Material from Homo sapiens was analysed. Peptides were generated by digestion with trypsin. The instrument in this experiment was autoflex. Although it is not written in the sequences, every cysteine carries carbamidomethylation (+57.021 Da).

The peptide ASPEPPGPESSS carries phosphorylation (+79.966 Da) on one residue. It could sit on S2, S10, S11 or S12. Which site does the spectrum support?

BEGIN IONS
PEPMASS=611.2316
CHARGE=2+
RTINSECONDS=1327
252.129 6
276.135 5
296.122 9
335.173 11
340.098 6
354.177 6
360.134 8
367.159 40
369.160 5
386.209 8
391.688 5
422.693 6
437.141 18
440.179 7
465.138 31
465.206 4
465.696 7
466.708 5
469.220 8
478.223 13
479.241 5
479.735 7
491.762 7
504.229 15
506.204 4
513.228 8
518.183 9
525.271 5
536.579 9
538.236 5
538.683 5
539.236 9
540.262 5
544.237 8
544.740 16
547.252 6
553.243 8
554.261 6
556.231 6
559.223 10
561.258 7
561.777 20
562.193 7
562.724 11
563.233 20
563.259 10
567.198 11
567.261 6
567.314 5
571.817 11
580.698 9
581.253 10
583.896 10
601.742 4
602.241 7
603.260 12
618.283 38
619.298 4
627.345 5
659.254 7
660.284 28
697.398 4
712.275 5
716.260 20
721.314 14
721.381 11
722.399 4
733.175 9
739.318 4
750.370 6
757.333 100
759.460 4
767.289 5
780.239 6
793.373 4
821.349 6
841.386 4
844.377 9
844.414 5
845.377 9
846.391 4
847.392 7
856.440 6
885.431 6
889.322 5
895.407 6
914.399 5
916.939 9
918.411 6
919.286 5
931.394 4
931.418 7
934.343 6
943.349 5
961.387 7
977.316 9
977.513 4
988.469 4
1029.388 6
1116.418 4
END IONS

AS[Phospho]PEPPGPESSS, with S2 as the site. Take b4 at 465.138, y7 at 660.284 and y8 at 757.333: this evidence fits S2 and not S10. Ion evidence (b4 at 465.138, y7 at 660.284 and y8 at 757.333) fits S2, not S11. It is S2, and not S12, that fits b4 at 465.138, y7 at 660.284 and y8 at 757.333.

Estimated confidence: 0.99
Peak assignments: y8 = 757.333; b4-H3PO4 = 367.159; b7-H3PO4 = 618.283; b4 = 465.138; y7 = 660.284; b7 = 716.260; y6 = 563.233; a4 = 437.141; b9-H3PO4 = 844.377; b10-H3PO4 = 931.418; b6 = 659.254; b5 = 562.193; b6-H3PO4 = 561.258; precursor-H2O^2+ = 602.241; b10 = 1029.388; y5 = 506.204; b11 = 1116.418; y8-H2O = 739.318